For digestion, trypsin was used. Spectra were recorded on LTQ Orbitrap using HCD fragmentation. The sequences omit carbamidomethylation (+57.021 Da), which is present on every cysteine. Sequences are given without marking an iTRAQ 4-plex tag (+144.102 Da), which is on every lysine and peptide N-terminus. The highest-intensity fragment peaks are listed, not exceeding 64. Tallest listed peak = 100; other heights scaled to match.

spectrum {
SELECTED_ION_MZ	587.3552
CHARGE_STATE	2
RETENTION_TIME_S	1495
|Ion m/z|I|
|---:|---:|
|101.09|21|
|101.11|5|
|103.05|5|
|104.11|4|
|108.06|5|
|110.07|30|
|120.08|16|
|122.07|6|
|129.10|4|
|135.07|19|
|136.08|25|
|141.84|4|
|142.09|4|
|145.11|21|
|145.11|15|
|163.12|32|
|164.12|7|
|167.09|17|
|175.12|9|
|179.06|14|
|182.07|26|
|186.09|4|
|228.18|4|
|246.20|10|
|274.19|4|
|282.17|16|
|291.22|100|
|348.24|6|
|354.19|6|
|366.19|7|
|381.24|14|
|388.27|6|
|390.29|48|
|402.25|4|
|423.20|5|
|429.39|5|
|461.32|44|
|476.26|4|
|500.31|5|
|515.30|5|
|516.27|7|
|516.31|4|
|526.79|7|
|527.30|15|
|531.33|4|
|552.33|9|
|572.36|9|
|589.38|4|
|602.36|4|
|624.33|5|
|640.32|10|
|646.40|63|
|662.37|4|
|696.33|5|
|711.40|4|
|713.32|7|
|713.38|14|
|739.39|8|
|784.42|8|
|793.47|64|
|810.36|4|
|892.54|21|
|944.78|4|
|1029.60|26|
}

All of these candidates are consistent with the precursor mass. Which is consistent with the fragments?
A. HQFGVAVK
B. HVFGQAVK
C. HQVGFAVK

It's B: HVFGQAVK. Totals of matched b and y ions: 7 for A, 11 for B and 7 for C.

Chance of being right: 99%
Ions assigned:
110.07,immonium H
120.08,immonium F
186.09,int GQ
274.19,y1-NH3
282.17,b1
291.22,y1
381.24,b2
390.29,y2
461.32,y3
500.31,a3
572.36,y4-NH3
589.38,y4
646.40,y5
713.38,b5
784.42,b6
793.47,y6
892.54,y7